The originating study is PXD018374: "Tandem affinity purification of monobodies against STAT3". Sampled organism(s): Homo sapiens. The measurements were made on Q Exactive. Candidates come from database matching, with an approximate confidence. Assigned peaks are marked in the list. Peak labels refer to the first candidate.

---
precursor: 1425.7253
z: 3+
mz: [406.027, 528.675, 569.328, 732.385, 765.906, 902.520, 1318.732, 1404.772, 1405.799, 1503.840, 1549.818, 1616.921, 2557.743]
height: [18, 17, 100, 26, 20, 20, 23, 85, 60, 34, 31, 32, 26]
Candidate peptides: none found
Observed mass: 4274.154 Da